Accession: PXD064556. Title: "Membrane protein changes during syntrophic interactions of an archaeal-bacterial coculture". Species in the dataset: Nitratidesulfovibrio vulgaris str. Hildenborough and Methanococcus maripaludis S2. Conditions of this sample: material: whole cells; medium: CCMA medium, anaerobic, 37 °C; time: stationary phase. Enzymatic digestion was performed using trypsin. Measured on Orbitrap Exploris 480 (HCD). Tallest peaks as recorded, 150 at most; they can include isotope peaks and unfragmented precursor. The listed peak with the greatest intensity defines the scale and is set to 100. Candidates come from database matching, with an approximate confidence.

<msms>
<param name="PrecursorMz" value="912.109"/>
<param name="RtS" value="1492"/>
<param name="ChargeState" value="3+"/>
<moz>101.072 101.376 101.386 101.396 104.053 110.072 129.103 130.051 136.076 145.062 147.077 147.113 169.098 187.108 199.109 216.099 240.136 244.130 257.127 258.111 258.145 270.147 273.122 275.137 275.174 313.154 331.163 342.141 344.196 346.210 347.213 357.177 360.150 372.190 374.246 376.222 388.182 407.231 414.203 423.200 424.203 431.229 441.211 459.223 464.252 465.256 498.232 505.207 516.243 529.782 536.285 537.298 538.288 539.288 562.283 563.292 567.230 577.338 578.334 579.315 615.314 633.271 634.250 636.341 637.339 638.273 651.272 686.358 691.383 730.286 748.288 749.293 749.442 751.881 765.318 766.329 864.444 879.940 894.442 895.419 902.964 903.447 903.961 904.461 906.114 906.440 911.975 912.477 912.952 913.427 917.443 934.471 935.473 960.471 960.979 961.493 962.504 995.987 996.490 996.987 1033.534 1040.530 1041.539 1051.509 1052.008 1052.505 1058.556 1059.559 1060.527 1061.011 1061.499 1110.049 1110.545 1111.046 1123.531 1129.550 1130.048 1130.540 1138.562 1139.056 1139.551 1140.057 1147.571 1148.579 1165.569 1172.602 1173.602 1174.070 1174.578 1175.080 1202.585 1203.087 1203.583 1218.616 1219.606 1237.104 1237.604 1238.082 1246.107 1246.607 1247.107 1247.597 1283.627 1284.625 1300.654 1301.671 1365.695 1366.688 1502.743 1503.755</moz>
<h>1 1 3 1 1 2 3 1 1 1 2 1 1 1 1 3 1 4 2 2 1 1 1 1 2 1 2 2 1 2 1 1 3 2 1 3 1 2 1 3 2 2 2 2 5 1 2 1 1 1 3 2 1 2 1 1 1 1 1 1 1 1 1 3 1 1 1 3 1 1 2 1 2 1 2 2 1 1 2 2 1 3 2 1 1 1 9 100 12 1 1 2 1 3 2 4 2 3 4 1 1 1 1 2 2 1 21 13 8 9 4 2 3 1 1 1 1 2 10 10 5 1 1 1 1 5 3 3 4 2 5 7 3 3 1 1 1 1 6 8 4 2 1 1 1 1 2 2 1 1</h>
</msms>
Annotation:
ion	m/z
y1 +K	147.11
y3 +PY	407.23
y4 +G	464.25
y5 +I	577.34
y6 +N	691.38
y8 +NE	934.47
y9 +V	1033.53
y10 +N	1147.57
y11 +A	1218.62
y12 +F	1365.70
y13 +H	1502.74
y13++	751.88
y17++	960.47
y18++ +A	995.99
y19++ +E	1060.53
y20++ +V	1110.05
y21++ +G	1138.56
y22++ +A	1174.07
y23++ +G	1202.59
y24++ +S	1246.11
b2 +SG	145.06
b3 +V	244.13
b4 +S	331.16
b5 +G	388.18
b6 +A	459.22
b7 +G	516.24
b8 +V	615.31
y1-H2O	129.10
y2-NH3++	147.08
y8-NH3	917.44
y19-H2O++	1051.51
y22-NH3++	1165.57
y24-H2O++	1237.10
b4-H2O	313.15
b6-H2O	441.21
b7-H2O	498.23
a6	431.23
precursor-H2O+++	906.11
internal-ENI	357.18
internal-ENIG	414.20
immonium Q	101.07
immonium H	110.07
immonium Y	136.08
y4 iso1	465.26
precursor-H2O+++ iso1	906.44
y8 iso1	935.47
y17++ iso1	960.98
y18++ iso1	996.49
y18++ iso2	996.99
y19-H2O++ iso1	1052.01
y19-H2O++ iso2	1052.51
y20++ iso1	1110.55
y20++ iso2	1111.05
y21++ iso1	1139.06
y21++ iso2	1139.55
y21++ iso3	1140.06
y10 iso1	1148.58
y22++ iso1	1174.58
y22++ iso2	1175.08
y23++ iso1	1203.09
y23++ iso2	1203.58
y24-H2O++ iso1	1237.60
y24++ iso1	1246.61
y24++ iso2	1247.11
y12 iso1	1366.69
y13 iso1	1503.76
Proposed peptides:
1) SGVSGAGVEASQTTHFANVNENIGPYK | 0.99
Monoisotopic mass: 2733.2994 Da; Explained intensity: 36%; Bond coverage: 20 of 26; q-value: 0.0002; Protein match: N-acetyl-gamma-glutamyl-phosphate reductase (argC, Q6M102); Measured neutral mass: 2733.305 Da; Residues whose order the peaks leave open: S1-G2, S11-T14, N20-E21, P25-Y26
Looks chimeric with: NTGSYQNPPDLGPSTFK, charge 2, m/z 911.94; its peaks: b2 216.10, b3 273.12, y5 579.32, y6 636.34, b6 651.27, b7 765.32, y10 1058.56, y11 1172.60, y12 1300.65